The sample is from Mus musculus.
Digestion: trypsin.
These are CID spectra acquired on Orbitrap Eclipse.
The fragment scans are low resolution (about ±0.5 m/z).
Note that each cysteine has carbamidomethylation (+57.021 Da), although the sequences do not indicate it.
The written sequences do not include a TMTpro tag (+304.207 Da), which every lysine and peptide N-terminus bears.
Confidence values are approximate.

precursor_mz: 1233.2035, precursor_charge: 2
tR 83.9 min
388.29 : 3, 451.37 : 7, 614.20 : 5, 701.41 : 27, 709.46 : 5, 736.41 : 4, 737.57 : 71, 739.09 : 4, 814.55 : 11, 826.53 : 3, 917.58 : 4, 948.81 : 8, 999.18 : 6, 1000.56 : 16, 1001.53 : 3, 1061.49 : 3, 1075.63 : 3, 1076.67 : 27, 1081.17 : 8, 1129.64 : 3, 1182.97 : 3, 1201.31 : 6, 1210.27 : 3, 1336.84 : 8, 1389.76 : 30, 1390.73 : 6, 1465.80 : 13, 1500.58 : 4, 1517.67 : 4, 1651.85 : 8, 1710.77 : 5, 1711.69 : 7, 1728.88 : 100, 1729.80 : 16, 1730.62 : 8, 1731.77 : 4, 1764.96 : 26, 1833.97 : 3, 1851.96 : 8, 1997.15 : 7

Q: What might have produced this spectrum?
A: KPNQPYEWISYK
Probability: 0.99

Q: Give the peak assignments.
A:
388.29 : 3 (?), 451.37 : 7 (y1), 614.20 : 5 (y2), 701.41 : 27 (y3), 709.46 : 5 (a1), 736.41 : 4 (?), 737.57 : 71 (b1), 739.09 : 4 (?), 814.55 : 11 (y4), 826.53 : 3 (b8^2), 917.58 : 4 (?), 948.81 : 8 (b3), 999.18 : 6 (?), 1000.56 : 16 (y5), 1001.53 : 3 (y5 iso1), 1061.49 : 3 (?), 1075.63 : 3 (?), 1076.67 : 27 (b4), 1081.17 : 8 (?), 1129.64 : 3 (y6), 1182.97 : 3 (?), 1201.31 : 6 (?), 1210.27 : 3 (?), 1336.84 : 8 (b6), 1389.76 : 30 (y8), 1390.73 : 6 (y8 iso1), 1465.80 : 13 (b7), 1500.58 : 4 (?), 1517.67 : 4 (y9), 1651.85 : 8 (b8), 1710.77 : 5 (y11-H2O), 1711.69 : 7 (?), 1728.88 : 100 (y11), 1729.80 : 16 (y11 iso1), 1730.62 : 8 (?), 1731.77 : 4 (?), 1764.96 : 26 (b9), 1833.97 : 3 (b10-H2O), 1851.96 : 8 (b10), 1997.15 : 7 (b11-H2O)

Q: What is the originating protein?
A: Long-chain-fatty-acid--CoA ligase 1 (Acsl1, P41216), residues 114 to 125.

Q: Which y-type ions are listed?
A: y1, y2, y3, y4, y5, y6, y8, y9 and y11.